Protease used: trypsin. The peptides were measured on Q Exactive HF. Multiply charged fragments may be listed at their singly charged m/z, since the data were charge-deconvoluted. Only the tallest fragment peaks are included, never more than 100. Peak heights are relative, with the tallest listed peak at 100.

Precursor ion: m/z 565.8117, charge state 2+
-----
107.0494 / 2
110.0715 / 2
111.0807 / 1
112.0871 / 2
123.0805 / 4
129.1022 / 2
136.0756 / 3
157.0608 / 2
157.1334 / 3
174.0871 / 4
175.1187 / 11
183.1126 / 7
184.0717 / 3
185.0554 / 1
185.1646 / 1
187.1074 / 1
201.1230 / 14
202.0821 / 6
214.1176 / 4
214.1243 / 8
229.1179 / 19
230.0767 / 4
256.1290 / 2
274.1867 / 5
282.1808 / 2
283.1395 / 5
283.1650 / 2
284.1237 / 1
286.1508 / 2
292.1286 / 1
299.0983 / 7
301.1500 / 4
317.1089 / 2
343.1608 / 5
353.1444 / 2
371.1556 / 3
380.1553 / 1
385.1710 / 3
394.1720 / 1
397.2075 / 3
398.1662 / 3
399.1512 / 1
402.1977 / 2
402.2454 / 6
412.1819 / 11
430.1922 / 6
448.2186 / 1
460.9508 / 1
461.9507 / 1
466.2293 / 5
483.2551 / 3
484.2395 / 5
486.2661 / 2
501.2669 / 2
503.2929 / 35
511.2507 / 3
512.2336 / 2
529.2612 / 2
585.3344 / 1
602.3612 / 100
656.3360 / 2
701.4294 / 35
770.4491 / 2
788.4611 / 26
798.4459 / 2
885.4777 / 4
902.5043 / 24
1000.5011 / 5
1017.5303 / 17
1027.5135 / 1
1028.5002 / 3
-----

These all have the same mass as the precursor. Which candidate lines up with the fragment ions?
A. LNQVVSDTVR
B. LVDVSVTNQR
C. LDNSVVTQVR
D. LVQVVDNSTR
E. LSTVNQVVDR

Choice C (LDNSVVTQVR).

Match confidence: 99%
Explained peaks: 112.0871 (imm. R-NH3), 174.0871 (NS-CO internal), 175.1187 (y1), 184.0717 (NS-H2O internal), 187.1074 (SV internal), 201.1230 (a2), 202.0821 (NS internal), 229.1179 (b2), 230.0767 (DN internal), 274.1867 (y2), 283.1395 (NSV-H2O internal), 299.0983 (DNS-H2O internal), 301.1500 (NSV internal), 317.1089 (DNS internal), 343.1608 (b3), 402.1977 (a4), 402.2454 (y3), 412.1819 (b4-H2O), 430.1922 (b4), 486.2661 (y4-NH3), 501.2669 (a5), 503.2929 (y4), 511.2507 (b5-H2O), 512.2336 (b5-NH3), 529.2612 (b5), 585.3344 (y5-NH3), 602.3612 (y5), 701.4294 (y6), 770.4491 (y7-H2O), 788.4611 (y7), 885.4777 (y8-NH3), 902.5043 (y8), 1000.5011 (y9-NH3), 1017.5303 (y9)